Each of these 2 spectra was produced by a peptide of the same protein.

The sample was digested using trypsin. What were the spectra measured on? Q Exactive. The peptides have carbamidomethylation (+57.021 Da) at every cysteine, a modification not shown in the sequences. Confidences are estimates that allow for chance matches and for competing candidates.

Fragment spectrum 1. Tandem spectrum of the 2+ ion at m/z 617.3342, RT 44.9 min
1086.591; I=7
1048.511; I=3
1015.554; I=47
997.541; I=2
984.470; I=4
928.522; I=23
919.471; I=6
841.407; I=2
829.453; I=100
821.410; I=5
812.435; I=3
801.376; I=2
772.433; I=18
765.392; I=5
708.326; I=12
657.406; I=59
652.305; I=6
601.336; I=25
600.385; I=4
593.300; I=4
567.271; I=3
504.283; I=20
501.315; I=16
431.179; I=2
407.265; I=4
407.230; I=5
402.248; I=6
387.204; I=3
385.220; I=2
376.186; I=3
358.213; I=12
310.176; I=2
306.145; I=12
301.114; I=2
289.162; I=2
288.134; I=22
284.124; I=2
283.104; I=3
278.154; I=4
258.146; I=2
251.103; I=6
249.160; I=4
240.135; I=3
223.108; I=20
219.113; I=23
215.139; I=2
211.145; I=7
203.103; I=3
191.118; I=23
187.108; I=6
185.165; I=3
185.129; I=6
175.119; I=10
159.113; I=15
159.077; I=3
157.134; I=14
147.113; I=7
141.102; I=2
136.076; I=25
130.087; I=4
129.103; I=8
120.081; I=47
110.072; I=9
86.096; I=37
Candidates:
1. FASVGDGVVLNR | almost certain, 99%
Peak assignments:
m/z 86.096: imm. L/I
m/z 120.081: imm. F
m/z 159.077: int(AS)
m/z 159.113: int(SV-CO)
m/z 175.119: y1
m/z 187.108: int(SV)
m/z 191.118: a2
m/z 219.113: b2
m/z 240.135: int(ASV-H2O)
m/z 258.146: int(ASV)
m/z 278.154: a3
m/z 288.134: b3-H2O
m/z 289.162: y2
m/z 306.145: b3
m/z 385.220: y3-NH3
m/z 387.204: b4-H2O
m/z 402.248: y3
m/z 501.315: y4
m/z 600.385: y5
m/z 657.406: y6
m/z 772.433: y7
m/z 829.453: y8
m/z 928.522: y9
m/z 997.541: y10-H2O
m/z 1015.554: y10
m/z 1086.591: y11

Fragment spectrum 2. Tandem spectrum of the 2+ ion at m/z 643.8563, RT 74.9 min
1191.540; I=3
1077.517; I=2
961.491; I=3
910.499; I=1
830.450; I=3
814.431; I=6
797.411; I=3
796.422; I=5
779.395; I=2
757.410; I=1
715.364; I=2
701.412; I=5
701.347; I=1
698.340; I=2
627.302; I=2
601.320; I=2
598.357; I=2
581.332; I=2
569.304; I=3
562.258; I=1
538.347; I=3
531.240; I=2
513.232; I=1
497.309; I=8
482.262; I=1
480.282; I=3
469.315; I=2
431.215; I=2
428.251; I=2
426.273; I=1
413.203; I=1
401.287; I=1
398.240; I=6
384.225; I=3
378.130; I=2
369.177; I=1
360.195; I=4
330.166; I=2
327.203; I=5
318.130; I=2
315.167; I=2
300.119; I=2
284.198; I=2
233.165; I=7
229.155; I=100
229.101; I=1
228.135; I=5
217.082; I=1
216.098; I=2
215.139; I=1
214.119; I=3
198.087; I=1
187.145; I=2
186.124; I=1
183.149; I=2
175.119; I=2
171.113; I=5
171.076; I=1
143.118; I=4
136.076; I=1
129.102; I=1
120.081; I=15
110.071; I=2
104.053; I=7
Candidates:
1. AVINVTSEIMPL | almost certain, 99%
Peak assignments:
m/z 104.053: imm. M
m/z 143.118: a2
m/z 171.113: b2
m/z 186.124: int(NV-CO)
m/z 214.119: int(NV)
m/z 217.082: int(SE)
m/z 228.135: int(IN)
m/z 229.101: int(MP)
m/z 229.155: y2
m/z 284.198: b3
m/z 300.119: int(TSE-H2O)
m/z 315.167: int(NVT)
m/z 318.130: int(TSE)
m/z 327.203: int(VIN)
m/z 330.166: int(SEI)
m/z 360.195: y3
m/z 398.240: b4
m/z 426.273: int(VINV)
m/z 428.251: int(INVT)
m/z 431.215: int(TSEI)
m/z 469.315: a5
m/z 480.282: b5-NH3
m/z 497.309: b5
m/z 581.332: b6-NH3
m/z 598.357: b6
m/z 796.422: b8-H2O
m/z 797.411: b8-NH3
m/z 814.431: b8

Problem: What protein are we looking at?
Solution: Arginine deiminase (arcA, A0AAE6IX00, Treponema phagedenis).

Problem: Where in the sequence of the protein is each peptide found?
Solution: AVINVTSEIMPL (2-13), FASVGDGVVLNR (164-175).

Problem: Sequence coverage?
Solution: The peptides include 24 of the 407 residues of the protein (6%).